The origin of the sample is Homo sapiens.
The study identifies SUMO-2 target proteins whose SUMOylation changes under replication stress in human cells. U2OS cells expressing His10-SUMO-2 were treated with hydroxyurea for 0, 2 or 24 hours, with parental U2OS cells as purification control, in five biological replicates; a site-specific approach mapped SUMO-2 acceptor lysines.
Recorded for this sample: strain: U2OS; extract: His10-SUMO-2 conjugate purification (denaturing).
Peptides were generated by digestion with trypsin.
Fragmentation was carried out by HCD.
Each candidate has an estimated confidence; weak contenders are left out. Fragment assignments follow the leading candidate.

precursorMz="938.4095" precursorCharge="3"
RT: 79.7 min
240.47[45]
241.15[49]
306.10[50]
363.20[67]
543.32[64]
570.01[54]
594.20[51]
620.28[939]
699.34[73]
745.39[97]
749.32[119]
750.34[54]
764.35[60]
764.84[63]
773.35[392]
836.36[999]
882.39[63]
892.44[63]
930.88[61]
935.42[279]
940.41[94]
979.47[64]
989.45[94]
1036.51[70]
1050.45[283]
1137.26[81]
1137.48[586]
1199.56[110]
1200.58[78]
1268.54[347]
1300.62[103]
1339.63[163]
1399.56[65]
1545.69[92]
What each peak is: 363.20 -> y3 | 620.28 -> y5 | 749.32 -> y6 | 836.36 -> y7 | 935.42 -> y8 | 1050.45 -> y9 | 1137.48 -> y10 | 1268.54 -> y11 | 1399.56 -> y12 | 543.32 -> b5 | 745.39 -> b7 | 892.44 -> b8 | 979.47 -> b9 | 1036.51 -> b10 | 1199.56 -> b11 | 1300.62 -> b12 | 1545.69 -> b14 | 773.35 -> b14 2+ | 882.39 -> b16 2+ | 989.45 -> b18 2+ | 764.35 -> b14-H2O 2+ | 764.84 -> b14-NH3 2+ | 930.88 -> b17-H2O 2+
Peptide: VRTSVSDFSGYTNMMSDVSEPC[+57.0215]STR
Confidence: 99%
Calculated mass: 2812.2102 Da
Precursor error: -1.3 ppm
Intensity explained: 87%
Cleavages seen: 16 of 24
Species: Homo sapiens
Precursor neutral mass: 2812.207 Da